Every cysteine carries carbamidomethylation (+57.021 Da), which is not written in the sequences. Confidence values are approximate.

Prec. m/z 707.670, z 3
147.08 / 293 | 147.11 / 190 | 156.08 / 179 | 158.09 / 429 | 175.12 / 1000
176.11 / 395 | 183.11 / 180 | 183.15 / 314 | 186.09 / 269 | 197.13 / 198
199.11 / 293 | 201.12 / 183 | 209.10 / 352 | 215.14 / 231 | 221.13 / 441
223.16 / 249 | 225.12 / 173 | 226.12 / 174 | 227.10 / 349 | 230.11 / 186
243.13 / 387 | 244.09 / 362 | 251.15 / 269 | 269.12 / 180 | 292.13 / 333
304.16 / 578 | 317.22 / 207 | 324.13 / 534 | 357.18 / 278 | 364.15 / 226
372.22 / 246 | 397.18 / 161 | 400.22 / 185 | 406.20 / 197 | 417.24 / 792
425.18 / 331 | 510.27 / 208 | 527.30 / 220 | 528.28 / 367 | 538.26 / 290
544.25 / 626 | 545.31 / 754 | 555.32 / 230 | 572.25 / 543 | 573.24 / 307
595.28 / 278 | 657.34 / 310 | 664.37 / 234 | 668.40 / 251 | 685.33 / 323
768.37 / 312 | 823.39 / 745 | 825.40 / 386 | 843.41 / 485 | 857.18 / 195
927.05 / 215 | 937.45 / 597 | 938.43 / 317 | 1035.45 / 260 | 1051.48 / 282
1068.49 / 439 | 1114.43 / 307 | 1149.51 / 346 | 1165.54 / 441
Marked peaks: 175.12 = y1 +R; 304.16 = y2 +E; 417.24 = y3 +I; 545.31 = y4 +Q; 823.39 = y6 +DY; 937.45 = y7 +N; 1051.48 = y8 +N; 1165.54 = y9 +N; 364.15 = b3 +FTD; 572.25 = b5 +AH; 685.33 = b6 +I; 843.41 = b8 +TG; 158.09 = y1-17; 400.22 = y3-17; 527.30 = y4-18; 528.28 = y4-17; 768.37 = b7-18; 825.40 = b8-18; 221.13 = a2; 544.25 = a5; 657.34 = a6; 197.13 = int. IT-18; 209.10 = int. AH; 215.14 = int. IT; 223.16 = int. HI-28; 225.12 = int. IE-18; 243.13 = int. IE; 251.15 = int. HI; 292.13 = int. YQ; 324.13 = int. DAH; 425.18 = int. TDAH
Putative peptide: FTDAHITGLNNNDYQIER
Estimated probability: 99%
Also possible: none found
Modifications: none | Formula: C91H137N27O32 | Theoretical neutral mass: 2119.9923 Da | Intensity explained: 61% | Source protein: Sterol 24-C-methyltransferase (MMYC01_206857, A0A175VZF3) | Taxon: Madurella mycetomatis | Precursor neutral mass: 2119.988 Da

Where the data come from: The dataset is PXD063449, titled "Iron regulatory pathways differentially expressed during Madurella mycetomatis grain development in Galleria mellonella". Sampled organism(s): Madurella mycetomatis. Recorded for this sample: strain: MM55; material: mycelia; treatment: iron limitation; time: 7 days; medium: iron-deplete yeast nitrogen base with glucose and glutamine, pH 6.5; extract: SDS lysate, FASP tryptic digest. The sample was digested using trypsin. Precursors were fragmented using HCD; instrument: Q Exactive.